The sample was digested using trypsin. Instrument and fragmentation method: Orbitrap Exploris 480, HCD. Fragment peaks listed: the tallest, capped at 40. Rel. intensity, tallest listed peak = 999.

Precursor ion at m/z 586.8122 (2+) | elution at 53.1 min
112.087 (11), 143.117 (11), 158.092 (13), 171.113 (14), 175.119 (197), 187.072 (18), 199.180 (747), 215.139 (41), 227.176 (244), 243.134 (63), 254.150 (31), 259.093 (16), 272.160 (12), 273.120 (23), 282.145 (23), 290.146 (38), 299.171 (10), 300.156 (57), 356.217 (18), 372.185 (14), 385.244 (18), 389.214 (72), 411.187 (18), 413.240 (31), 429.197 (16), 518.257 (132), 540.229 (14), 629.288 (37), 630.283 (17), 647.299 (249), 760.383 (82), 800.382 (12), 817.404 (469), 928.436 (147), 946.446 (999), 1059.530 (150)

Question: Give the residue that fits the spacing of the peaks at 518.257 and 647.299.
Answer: The spacing of 129.042 matches glutamate (E), whose residue mass is 129.043.

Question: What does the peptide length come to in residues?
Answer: Peptide length = 10 residues.

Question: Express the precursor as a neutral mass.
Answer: 1171.610 Da; that is (m/z − 1.00728) times 2.

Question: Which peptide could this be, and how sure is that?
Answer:
* IIEGIEEVDR, high

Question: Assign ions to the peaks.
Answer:
946.446 → y8
199.180 → a2
817.404 → y7
647.299 → y5
227.176 → b2
175.119 → y1
1059.530 → y9
928.436 → y8-H2O
518.257 → y4
760.383 → y6
389.214 → y3
243.134 → int IE
300.156 → int IEG
215.139 → int IE-CO
290.146 → y2
629.288 → y5-H2O
413.240 → b4
273.120 → y2-NH3
282.145 → int IEG-H2O
385.244 → a4
356.217 → b3
187.072 → int EG
429.197 → int EGIE
259.093 → int EE
372.185 → y3-NH3
171.113 → int GI
158.092 → y1-NH3
800.382 → y7-NH3
143.117 → int GI-CO
112.087 → immonium R-NH3

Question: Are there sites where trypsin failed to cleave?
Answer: No missed sites.

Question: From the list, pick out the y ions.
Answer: y1, y2, y3, y4, y5, y6, y7, y8 and y9.